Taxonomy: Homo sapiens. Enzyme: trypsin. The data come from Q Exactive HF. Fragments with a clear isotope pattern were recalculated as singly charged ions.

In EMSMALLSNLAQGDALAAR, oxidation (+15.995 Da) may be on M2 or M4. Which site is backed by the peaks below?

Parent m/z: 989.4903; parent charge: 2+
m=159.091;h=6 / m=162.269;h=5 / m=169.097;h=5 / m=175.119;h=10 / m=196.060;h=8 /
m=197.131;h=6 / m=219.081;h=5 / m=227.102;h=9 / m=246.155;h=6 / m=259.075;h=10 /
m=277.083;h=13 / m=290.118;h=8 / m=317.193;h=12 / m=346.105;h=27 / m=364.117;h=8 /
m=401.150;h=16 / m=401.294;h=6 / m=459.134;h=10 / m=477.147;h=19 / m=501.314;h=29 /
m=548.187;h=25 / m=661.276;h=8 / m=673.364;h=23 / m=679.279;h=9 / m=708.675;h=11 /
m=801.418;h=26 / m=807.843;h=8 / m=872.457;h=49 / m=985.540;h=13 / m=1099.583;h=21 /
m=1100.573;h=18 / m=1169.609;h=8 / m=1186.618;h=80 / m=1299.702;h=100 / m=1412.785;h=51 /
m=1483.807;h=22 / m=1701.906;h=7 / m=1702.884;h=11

Fits M2, not M4: b2 at 277.083, b3 at 364.117 and y17 at 1701.906. The modification is assigned to M2: EM(ox)SMALLSNLAQGDALAAR.

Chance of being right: 0.99
Identified fragments:
y1 175.119
internal-SM 219.081
y2 246.155
b2-H2O 259.075
b2 277.083
internal-SMA 290.118
y3 317.193
b3-H2O 346.105
b3 364.117
b4-H2O 477.147
y5 501.314
b5-H2O 548.187
y7 673.364
b6 679.279
y8 801.418
y9 872.457
y10 985.540
y11 1099.583
y12 1186.618
y13 1299.702
y14 1412.785
y15 1483.807
y17 1701.906